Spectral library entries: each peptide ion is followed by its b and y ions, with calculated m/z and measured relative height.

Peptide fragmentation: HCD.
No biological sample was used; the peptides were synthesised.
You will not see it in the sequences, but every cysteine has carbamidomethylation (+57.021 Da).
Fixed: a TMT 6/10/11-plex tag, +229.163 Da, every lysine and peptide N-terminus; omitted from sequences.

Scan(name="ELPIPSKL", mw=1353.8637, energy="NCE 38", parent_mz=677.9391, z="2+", mass_to_charge=np.array([337.226, 359.213, 472.297, 489.360, 569.350, 576.392, 612.392, 673.445, 682.434, 786.529, 883.581, 996.665]), y=np.array([2.0, 100.0, 61.0, 6.0, 15.0, 4.0, 1.0, 83.0, 25.0, 4.0, 21.0, 3.0]), label=["y_4^2+", "b_1", "b_2", "y_2", "b_3", "y_3", "b_7^2+", "y_4", "b_4", "y_5", "y_6", "y_7"])

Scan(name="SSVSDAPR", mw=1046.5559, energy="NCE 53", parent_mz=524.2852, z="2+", mass_to_charge=np.array([175.119, 272.172, 317.202, 343.209, 404.234, 503.303, 590.335, 705.362, 731.368]), y=np.array([100.0, 29.0, 25.0, 71.0, 57.0, 22.0, 15.0, 60.0, 4.0]), label=["y_1", "y_2", "b_1", "y_3", "b_2", "b_3", "b_4", "b_5", "y_7"])

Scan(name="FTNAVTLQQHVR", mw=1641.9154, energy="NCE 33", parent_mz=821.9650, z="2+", mass_to_charge=np.array([175.119, 377.239, 411.246, 478.286, 539.305, 592.329, 663.366, 667.363, 685.375, 734.909, 762.435, 780.448, 863.482, 881.495, 976.567, 980.564, 1051.601, 1104.625, 1165.644, 1232.684, 1266.691, 1468.811]), y=np.array([66.7, 100.0, 16.7, 33.3, 16.7, 33.3, 66.7, 16.7, 50.0, 16.7, 50.0, 16.7, 33.3, 50.0, 16.7, 33.3, 33.3, 33.3, 33.3, 33.3, 83.3, 16.7]), label=["y_1", "b_1", "y_3", "b_2", "y_4", "b_3", "b_4", "y_5", "b_10^2+", "b_11^2+", "b_5", "y_6", "b_6", "y_7", "b_7", "y_8", "y_9", "b_8", "y_10", "b_9", "y_11", "b_11"])

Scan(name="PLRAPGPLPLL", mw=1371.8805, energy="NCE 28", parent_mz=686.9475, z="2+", mass_to_charge=np.array([245.186, 342.239, 411.263, 440.307, 459.790, 516.332, 552.376, 564.858, 596.408, 621.400, 667.445, 706.450, 777.487, 821.519, 933.588, 1031.656, 1046.672]), y=np.array([6.0, 68.0, 3.0, 4.0, 4.0, 44.0, 2.0, 31.0, 4.0, 100.0, 13.0, 16.0, 4.0, 4.0, 3.0, 50.0, 2.0]), label=["y_2", "y_3", "b_6^2+", "b_2", "b_7^2+", "b_8^2+", "y_5", "b_9^2+", "b_3", "b_10^2+", "b_4", "y_7", "y_8", "b_6", "y_9", "b_8", "y_10"])

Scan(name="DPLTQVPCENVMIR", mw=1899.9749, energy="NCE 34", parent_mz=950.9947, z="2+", mass_to_charge=np.array([175.119, 345.197, 419.243, 442.250, 555.334, 632.355, 656.382, 761.397, 778.900, 784.440, 883.509, 1018.481, 1117.549, 1245.608, 1346.656, 1383.678, 1556.792]), y=np.array([20.0, 100.0, 5.0, 4.0, 11.0, 9.0, 9.0, 4.0, 5.0, 33.0, 47.0, 65.0, 13.0, 13.0, 13.0, 4.0, 54.0]), label=["y_1", "b_1", "y_3", "b_2", "b_3", "y_5", "b_4", "y_6", "y_13^2+", "b_5", "b_6", "y_8", "y_9", "y_10", "y_11", "b_10", "y_13"])

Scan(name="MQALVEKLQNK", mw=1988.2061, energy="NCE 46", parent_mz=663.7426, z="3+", mass_to_charge=np.array([361.211, 376.276, 489.269, 490.319, 544.863, 560.306, 609.385, 618.377, 629.883, 658.919, 673.390, 686.425, 715.461, 731.461, 750.455, 772.459, 807.476, 815.009, 901.501, 1088.719, 1217.762, 1258.759, 1316.830, 1500.951]), y=np.array([63.0, 32.0, 87.0, 33.0, 8.0, 100.0, 5.0, 38.0, 16.0, 5.0, 92.0, 6.0, 6.0, 38.0, 8.0, 52.0, 3.0, 5.0, 45.0, 7.0, 9.0, 3.0, 6.0, 3.0]), label=["b_1", "y_1", "b_2", "y_2", "y_5^2+", "b_3", "y_6^2+", "y_3", "b_7^2+", "y_7^2+", "b_4", "b_8^2+", "y_8^2+", "y_4", "b_9^2+", "b_5", "b_10^2+", "y_10^2+", "b_6", "y_5", "y_6", "b_7", "y_7", "y_9"])

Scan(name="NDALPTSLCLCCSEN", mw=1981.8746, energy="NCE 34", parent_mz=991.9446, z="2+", mass_to_charge=np.array([133.061, 262.103, 344.213, 459.240, 509.166, 530.277, 643.361, 669.197, 782.281, 841.462, 928.494, 1041.578, 1201.608, 1314.693, 1340.528, 1474.723]), y=np.array([4.0, 2.0, 3.0, 18.0, 7.0, 45.0, 100.0, 6.0, 2.0, 11.0, 11.0, 17.0, 15.0, 8.0, 5.0, 4.0]), label=["y_1", "y_2", "b_1", "b_2", "y_4", "b_3", "b_4", "y_5", "y_6", "b_6", "b_7", "b_8", "b_9", "b_10", "y_11", "b_11"])

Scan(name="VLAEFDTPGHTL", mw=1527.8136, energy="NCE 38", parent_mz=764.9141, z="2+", mass_to_charge=np.array([132.102, 233.150, 329.239, 370.208, 427.230, 442.323, 513.360, 524.283, 625.330, 642.402, 648.843, 699.367, 789.471, 904.498, 1005.545, 1102.598, 1159.620]), y=np.array([2.0, 7.0, 58.0, 23.0, 5.0, 45.0, 40.0, 24.0, 7.0, 71.0, 10.0, 9.0, 23.0, 100.0, 43.0, 3.0, 30.0]), label=["y_1", "y_2", "b_1", "y_3", "y_4", "b_2", "b_3", "y_5", "y_6", "b_4", "b_10^2+", "b_11^2+", "b_5", "b_6", "b_7", "b_8", "b_9"])

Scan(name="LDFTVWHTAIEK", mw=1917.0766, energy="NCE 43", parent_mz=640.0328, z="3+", mass_to_charge=np.array([343.254, 376.276, 458.281, 464.277, 505.318, 564.806, 605.350, 615.329, 618.402, 689.440, 706.397, 707.390, 790.487, 805.466, 927.546, 991.545]), y=np.array([14.0, 49.0, 60.0, 3.0, 50.0, 5.0, 37.0, 3.0, 34.0, 40.0, 100.0, 29.0, 39.0, 74.0, 6.0, 18.0]), label=["b_1", "y_1", "b_2", "y_6^2+", "y_2", "b_7^2+", "b_3", "b_8^2+", "y_3", "y_4", "b_4", "b_10^2+", "y_5", "b_5", "y_6", "b_6"])

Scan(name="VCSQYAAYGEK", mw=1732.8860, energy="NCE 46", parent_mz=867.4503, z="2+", mass_to_charge=np.array([329.239, 376.276, 489.269, 505.318, 562.340, 576.301, 704.360, 725.403, 796.440, 867.423, 938.460, 1009.497]), y=np.array([100.0, 49.0, 72.0, 13.0, 30.0, 44.0, 81.0, 20.0, 9.0, 53.0, 29.0, 8.0]), label=["b_1", "y_1", "b_2", "y_2", "y_3", "b_3", "b_4", "y_4", "y_5", "b_5", "b_6", "b_7"])